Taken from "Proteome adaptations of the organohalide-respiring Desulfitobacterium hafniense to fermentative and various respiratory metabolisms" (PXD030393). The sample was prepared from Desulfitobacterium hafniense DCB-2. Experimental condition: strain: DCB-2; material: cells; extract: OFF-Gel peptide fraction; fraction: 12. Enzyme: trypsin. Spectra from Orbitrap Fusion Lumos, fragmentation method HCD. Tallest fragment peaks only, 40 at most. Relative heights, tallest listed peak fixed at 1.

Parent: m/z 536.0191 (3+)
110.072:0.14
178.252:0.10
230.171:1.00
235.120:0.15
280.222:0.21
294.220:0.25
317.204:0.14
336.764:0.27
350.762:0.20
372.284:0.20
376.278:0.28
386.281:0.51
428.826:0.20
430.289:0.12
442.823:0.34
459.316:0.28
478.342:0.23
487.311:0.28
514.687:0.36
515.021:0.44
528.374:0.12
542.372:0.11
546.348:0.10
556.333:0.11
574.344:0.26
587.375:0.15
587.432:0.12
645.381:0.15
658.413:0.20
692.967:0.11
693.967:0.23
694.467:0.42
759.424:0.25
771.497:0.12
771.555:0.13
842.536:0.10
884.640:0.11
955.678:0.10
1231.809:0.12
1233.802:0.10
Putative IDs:
* (tmt)-K(tmt)IALAQM(ox)K(tmt): 99%
Molecular formula: C64[13C]12H135N14[15N]3O17S
Calculated mass: 1605.0256 Da
Share of listed intensity explained: 57%
Protein's organism: Desulfitobacterium hafniense
Fragment ions: 376.278 y1 | 587.432 b1 | 294.220 b1++ | 350.762 b2++ | 771.555 b3 | 386.281 b3++ | 884.640 b4 | 442.823 b4++ | 955.678 b5 | 478.342 b5++ | 542.372 b6++ | 459.316 y2-CH4SO | 587.375 y3-CH4SO | 658.413 y4-CH4SO | 771.497 y5-CH4SO | 842.536 y6-CH4SO | 514.687 parent-CH4SO+++ | 230.171 intact tag | 515.021 parent-CH4SO+++ M+1